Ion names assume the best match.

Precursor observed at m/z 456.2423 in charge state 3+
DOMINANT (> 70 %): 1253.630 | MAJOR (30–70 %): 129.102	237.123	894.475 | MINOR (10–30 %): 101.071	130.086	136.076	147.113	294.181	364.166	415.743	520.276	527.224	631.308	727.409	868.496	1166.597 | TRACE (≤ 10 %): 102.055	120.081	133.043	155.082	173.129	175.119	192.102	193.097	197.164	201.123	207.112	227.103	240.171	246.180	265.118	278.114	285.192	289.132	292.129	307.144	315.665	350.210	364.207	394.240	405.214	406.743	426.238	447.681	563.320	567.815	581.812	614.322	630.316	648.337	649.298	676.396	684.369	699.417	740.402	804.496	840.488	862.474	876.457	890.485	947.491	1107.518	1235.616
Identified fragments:
147.113 → y1 +K
307.144 → y2 +C[+57.0215]
364.166 → y3 +G
527.224 → y4 +Y
1166.597 → y9
1253.630 → y10 +S
201.123 → b2 +IS
727.409 → b6
364.207 → b6^2
840.488 → b7 +L
129.102 → y1-H2O
130.086 → y1-NH3
289.132 → y2-H2O
1235.616 → y10-H2O
173.129 → a2
699.417 → a6
101.071 → immonium Q
102.055 → immonium E
133.043 → immonium C(cam)
136.076 → immonium Y
First choice: ISLRQELYGC[+57.0215]K 99%
Modifications: carbamidomethylation on C10; Molecular formula: C59H99N17O18S; Cleavages seen: 7 of 10; Protein match: F5/8 type C domain-containing protein (NEMVEDRAFT_v1g129973, A7SSH2); Organism: Nematostella vectensis; Precursor neutral mass: 1365.705 Da; Order not fixed by the main ion series: L3-E6

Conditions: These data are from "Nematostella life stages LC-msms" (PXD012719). Biological source: Nematostella vectensis. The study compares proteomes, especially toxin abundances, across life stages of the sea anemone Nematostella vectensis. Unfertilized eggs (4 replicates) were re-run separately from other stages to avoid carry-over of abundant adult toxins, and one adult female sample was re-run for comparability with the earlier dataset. Proteolysis: trypsin. Data acquired on Q Exactive. These are deconvoluted peaks, so an ion of higher charge, the precursor included, can appear at its 1+ m/z.